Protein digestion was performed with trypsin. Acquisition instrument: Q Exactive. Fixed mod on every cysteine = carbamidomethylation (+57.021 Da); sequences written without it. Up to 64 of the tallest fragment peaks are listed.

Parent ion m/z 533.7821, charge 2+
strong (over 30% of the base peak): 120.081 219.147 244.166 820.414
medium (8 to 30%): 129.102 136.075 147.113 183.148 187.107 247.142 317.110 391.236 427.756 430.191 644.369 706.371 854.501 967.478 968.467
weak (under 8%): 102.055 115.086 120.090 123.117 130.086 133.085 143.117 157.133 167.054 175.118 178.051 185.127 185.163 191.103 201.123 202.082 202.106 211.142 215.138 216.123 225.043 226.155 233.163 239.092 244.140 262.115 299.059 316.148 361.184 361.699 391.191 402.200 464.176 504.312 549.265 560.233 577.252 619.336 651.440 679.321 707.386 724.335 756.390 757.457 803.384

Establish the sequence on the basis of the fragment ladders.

The 2+ precursor at m/z 533.7821 corresponds to a neutral mass of 1065.550 Da.

y ladder (C-terminus first), start = water + proton (19.018):
y1 147.113: +128.095 = K
y2 244.166: +97.053 = P
y3 391.236: +147.070 = F
y4 504.312: +113.076 = L/I
y5 619.336: +115.024 = D
y6 706.371: +87.035 = S
y7 820.414: +114.043 = N
y8 967.478: +147.064 = F
MH+ exceeds the last y ion by 99.08, corresponding to V

b-ion ladder, read starting at the N-terminus, from a single proton (1.007):
b2 247.142: +246.135 = a gap (could be F + V, in either order)
b3 361.184: +114.042 = N

The matched peptide is VFNSDIFPK, calculated mass 1065.549 Da. Caveat: nothing in these steps tells L from I.

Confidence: 99%
Interpreted peaks: 120.081 immonium F, 129.102 y1-H2O, 130.086 y1-NH3, 147.113 y1, 202.082 internal-NS, 219.147 a2, 226.155 y2-H2O, 244.166 y2, 247.142 b2, 262.115 internal-FN, 316.148 internal-SDI, 361.184 b3, 391.236 y3, 402.200 y7-NH3++, 430.191 internal-NSDI, 464.176 internal-FNSD, 504.312 y4, 619.336 y5, 706.371 y6, 803.384 y7-NH3, 820.414 y7, 967.478 y8